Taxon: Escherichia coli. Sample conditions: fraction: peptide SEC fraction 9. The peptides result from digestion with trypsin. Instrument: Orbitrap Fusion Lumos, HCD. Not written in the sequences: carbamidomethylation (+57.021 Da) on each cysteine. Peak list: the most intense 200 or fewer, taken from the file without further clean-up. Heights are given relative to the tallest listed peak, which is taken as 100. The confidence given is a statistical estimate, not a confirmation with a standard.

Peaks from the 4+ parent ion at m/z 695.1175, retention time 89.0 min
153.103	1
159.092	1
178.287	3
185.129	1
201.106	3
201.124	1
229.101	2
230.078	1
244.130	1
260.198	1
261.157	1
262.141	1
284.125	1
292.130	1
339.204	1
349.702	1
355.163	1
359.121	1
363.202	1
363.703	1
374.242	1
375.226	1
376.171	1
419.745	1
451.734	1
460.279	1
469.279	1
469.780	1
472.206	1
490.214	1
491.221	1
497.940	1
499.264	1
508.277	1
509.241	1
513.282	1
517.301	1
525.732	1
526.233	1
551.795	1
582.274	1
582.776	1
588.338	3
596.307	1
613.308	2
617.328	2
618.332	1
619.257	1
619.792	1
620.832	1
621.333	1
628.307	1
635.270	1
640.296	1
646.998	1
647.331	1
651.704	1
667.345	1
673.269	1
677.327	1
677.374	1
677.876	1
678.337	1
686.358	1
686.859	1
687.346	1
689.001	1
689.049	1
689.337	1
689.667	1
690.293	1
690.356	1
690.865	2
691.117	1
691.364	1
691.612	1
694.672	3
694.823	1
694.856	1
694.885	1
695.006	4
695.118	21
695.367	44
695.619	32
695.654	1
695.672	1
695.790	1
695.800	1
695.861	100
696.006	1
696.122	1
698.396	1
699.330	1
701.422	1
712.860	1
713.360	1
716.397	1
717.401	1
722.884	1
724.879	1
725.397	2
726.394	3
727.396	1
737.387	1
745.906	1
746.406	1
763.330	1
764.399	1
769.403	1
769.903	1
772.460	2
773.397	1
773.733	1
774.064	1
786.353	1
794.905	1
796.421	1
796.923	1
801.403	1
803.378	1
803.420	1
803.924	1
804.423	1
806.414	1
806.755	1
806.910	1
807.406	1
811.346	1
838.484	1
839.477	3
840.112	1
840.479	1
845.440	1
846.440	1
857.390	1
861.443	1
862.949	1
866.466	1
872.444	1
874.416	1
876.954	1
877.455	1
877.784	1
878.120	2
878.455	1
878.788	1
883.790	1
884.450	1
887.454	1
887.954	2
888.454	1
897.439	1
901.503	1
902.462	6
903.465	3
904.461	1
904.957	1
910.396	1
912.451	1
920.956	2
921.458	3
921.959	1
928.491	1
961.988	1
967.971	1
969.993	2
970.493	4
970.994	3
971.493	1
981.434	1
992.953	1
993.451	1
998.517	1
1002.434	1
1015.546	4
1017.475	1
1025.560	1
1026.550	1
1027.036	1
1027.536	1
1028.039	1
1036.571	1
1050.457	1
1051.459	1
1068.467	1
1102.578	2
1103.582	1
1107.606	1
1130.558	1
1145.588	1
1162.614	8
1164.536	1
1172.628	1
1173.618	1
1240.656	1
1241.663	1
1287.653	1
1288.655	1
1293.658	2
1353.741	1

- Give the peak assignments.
  y2	262.141
y4	460.279
y5	588.338
y6	725.397
y6^2	363.202
y7	838.484
y7^2	419.745
y8^2	469.279
y11	1240.656
y11^2	620.832
y12	1353.741
y12^2	677.374
y13^2	745.906
y14^2	803.420
y15^2	876.954
y16^2	969.993
y16^3	646.998
b4	499.264
b5	613.308
b6	726.394
b7	839.477
b8	1025.560
b8^2	513.282
b9	1172.628
b10	1287.653
b11^2	712.860
b12^2	769.403
b15^2	920.956
b16^2	970.493
b16^3	647.331
b17^2	1027.036
b19^3	773.397
b20^3	806.414
y2-H2O	244.130
y13-NH3^2	737.387
y14-NH3^2	794.905
b15-NH3^2	912.451
a6	698.396
parent-NH3^4	690.865
parent^4	695.118
W immonium	159.092
y6^2 iso1	363.703
y8^2 iso1	469.780
y11^2 iso1	621.333
y12^2 iso1	677.876
parent-NH3^4 iso1	691.117
parent-NH3^4 iso2	691.364
parent-NH3^4 iso3	691.612
parent^4 iso1	695.367
parent^4 iso2	695.619
b11^2 iso1	713.360
b6 iso1	727.396
y13^2 iso1	746.406
b12^2 iso1	769.903
b19^3 iso1	773.733
b19^3 iso2	774.064
y14^2 iso1	803.924
y14^2 iso2	804.423
b20^3 iso1	806.755
b7 iso1	840.479
y15^2 iso1	877.455
b15^2 iso1	921.458
b15^2 iso2	921.959
b16^2 iso1	970.994
b16^2 iso2	971.493
b17^2 iso1	1027.536
b17^2 iso2	1028.039
y11 iso1	1241.663
b10 iso1	1288.655

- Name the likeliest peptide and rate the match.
  NRLDNIIWFDHLSTDVIHQVVDK - 99%
Likely interfering peptide: DNEIYQFASIGEVNQDLK (3+), giving b2 230.078, y2 260.198, b3 359.121, y3 375.226, b4 472.206, y5 617.328, b5 635.270, y6 716.397, b6 763.330, y7 845.440, y8 902.462, b7 910.396, b8 981.434, y9 1015.546, b9 1068.467, y10 1102.578, y11 1173.618